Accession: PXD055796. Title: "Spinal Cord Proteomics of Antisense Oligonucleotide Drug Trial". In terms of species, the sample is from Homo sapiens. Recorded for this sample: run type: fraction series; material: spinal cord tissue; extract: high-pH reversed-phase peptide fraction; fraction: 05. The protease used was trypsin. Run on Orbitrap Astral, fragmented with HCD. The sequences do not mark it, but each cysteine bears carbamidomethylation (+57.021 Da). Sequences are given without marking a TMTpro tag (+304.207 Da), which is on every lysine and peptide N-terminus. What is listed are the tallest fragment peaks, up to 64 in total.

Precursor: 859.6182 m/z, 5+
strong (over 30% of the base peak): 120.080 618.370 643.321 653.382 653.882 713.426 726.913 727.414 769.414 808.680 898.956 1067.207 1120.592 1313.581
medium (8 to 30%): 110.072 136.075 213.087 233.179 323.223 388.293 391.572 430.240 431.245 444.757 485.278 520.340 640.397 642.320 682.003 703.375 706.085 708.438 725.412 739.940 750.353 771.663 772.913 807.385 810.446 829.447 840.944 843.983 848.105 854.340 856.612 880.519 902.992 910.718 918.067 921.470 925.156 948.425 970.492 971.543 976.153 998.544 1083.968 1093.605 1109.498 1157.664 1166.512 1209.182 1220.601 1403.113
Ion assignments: 431.245 y4, 750.353 y7, 807.385 y8, 1109.498 y11, 1166.512 y12, 1313.581 y13, 1083.968 y20++, 618.370 b7++, 653.882 b8++, 727.414 b9++, 902.992 b14-H2O++, 120.080 F immonium, 136.075 Y immonium
Possible sequences:
* KPGAGDTAFPGTGGFSATFDYQQAFGNSTGGFDGQAR	90%
Modified residues: only the fixed ones
Chemical formula: C178[13C]14H279N47[15N]4O61
Calculated monoisotopic mass: 4293.0649 Da
Precursor error: -2.4 ppm
Matched intensity: 28%
Backbone bonds with an ion: 10 of 36
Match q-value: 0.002
Protein: RNA-binding protein 14 (RBM14, Q96PK6)
Organism: Homo sapiens
Neutral mass: 4293.055 Da
Residues the ladder does not order: K1-T7, P10-A17, T18-A24, N27-T29, G31-D33, G34-R37